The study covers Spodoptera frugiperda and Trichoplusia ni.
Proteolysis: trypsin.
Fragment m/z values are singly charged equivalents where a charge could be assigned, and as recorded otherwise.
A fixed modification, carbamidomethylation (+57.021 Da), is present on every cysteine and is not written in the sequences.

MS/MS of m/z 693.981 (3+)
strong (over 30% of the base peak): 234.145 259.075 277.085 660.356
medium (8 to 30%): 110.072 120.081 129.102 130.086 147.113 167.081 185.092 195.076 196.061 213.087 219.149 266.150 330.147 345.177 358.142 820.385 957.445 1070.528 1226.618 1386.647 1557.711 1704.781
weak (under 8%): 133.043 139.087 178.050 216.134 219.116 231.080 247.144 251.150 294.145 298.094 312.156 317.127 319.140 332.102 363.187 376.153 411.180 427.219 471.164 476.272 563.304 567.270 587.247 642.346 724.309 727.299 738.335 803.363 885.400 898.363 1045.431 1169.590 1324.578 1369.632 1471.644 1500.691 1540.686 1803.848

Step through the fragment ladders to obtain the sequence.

The precursor ion at m/z 693.981 carries charge 3+, so its neutral mass is 2078.921 Da.

The y ladder begins at 19.018 (water plus a proton) and is read from the C-terminus:
y1 147.113: +128.095 = K
y2 234.145: +87.032 = S
y3 363.187: +129.042 = E
y4 476.272: +113.085 = L/I
y5 563.304: +87.032 = S
y6 660.356: +97.052 = P
y7 820.385: +160.029 = C(+57.02)
y8 957.445: +137.060 = H
y9 1070.528: +113.083 = L/I
y10 1169.590: +99.062 = V
y11 1226.618: +57.028 = G
y12 1386.647: +160.029 = C(+57.02)
y13 1500.691: +114.044 = N
y14 1557.711: +57.020 = G
y15 1704.781: +147.070 = F
y16 1803.848: +99.067 = V
Delta mass, final y ion to intact peptide (MH+): 276.08 = a gap that could be E + M(+15.99)

b series (read from the N-terminus; start 1.007, a proton):
b2 277.085: +276.078 = a gap that could be E + M(+15.99)
b3 376.153: +99.068 = V

Result: <276.078>VFGNCGVLHCPSLESK, incomplete where a mass is shown. I and L are not distinguished.

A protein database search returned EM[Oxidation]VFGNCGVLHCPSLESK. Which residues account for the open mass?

EM[Oxidation] weighs 276.078, for the gap of 276.078.
Peptide mass: 2078.922 Da (calculated).

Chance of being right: 99%
Assignments: 110.072 H immonium; 120.081 F immonium; 129.102 y1-H2O; 130.086 y1-NH3; 133.043 C(cam) immonium; 147.113 y1; 167.081 int. PS-H2O; 185.092 int. PS; 213.087 b2-CH4SO; 216.134 y2-H2O; 219.149 int. VF-CO; 234.145 y2; 247.144 int. VF; 251.150 int. LH; 259.075 b2-H2O; 277.085 b2; 298.094 int. HC; 312.156 b3-CH4SO; 317.127 int. CGV; 319.140 int. FGN; 332.102 int. GNC; 345.177 y3-H2O; 358.142 b3-H2O; 363.187 y3; 376.153 b3; 411.180 int. LHC; 427.219 int. PSLE; 476.272 y4; 563.304 y5; 642.346 y6-H2O; 660.356 y6; 803.363 y7-NH3; 820.385 y7; 957.445 y8; 1070.528 y9; 1169.590 y10; 1226.618 y11; 1369.632 y12-NH3; 1386.647 y12; 1500.691 y13; 1540.686 y14-NH3; 1557.711 y14; 1704.781 y15; 1803.848 y16